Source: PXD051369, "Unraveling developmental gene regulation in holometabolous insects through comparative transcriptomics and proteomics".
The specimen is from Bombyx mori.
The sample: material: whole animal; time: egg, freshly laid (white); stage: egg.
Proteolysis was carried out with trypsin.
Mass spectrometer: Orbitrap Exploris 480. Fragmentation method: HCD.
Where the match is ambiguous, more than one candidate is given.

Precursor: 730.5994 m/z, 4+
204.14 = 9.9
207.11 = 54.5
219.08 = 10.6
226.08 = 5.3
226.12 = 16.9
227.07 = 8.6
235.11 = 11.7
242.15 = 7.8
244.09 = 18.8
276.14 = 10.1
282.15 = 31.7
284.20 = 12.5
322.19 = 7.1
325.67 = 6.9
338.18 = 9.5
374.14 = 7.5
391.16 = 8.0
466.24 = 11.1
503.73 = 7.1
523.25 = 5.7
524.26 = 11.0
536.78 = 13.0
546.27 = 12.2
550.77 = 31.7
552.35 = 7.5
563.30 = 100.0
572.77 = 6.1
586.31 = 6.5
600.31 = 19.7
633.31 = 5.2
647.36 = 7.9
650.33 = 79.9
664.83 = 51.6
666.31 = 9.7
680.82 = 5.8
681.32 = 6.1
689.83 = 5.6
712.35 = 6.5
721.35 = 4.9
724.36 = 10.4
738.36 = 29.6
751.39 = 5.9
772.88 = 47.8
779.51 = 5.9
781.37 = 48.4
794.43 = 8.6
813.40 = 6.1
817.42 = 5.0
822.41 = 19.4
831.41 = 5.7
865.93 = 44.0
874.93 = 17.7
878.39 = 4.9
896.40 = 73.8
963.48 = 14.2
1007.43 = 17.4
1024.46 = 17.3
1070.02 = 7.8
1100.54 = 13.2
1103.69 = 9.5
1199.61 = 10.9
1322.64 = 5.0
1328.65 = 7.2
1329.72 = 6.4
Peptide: AIVMAH(cam)APDHVEFSVSFQDMSPQYR (confidence 0.55); else AIVM(cam)AHAPDHVEFSVSFQDMSPQYR (confidence 0.10)
Measured neutral mass: 2918.368 Da
Labelled peaks, assuming the first: y4 at 563.30 | y5 at 650.33 | y7 at 896.40 | internal-FS-CO at 207.11 | b12^2 at 664.83 | y6 at 781.37 | b14-H2O^2 at 772.88 | b16-H2O^2 at 865.93 | y4^2 at 282.15 | b10^2 at 550.77 | b13^2 at 738.36 | b11^2 at 600.31 | b15-H2O^2 at 822.41 | internal-QD at 244.09 | b16^2 at 874.93 | y8-NH3 at 1007.43 | y8 at 1024.46 | internal-PQ at 226.12 | b9 at 963.48 | b10 at 1100.54 | b3 at 284.20 | y4-NH3 at 546.27 | internal-FS at 235.11 | y3 at 466.24 | b11 at 1199.61 | internal-MS at 219.08 | internal-FQ at 276.14 | y2 at 338.18 | internal-FQD at 391.16 | b19^2 at 1070.02 | b12 at 1328.65 | y8-H2O^2 at 503.73 | y5^2 at 325.67 | b7 at 751.39 | b15^2 at 831.41 | y7-H2O at 878.39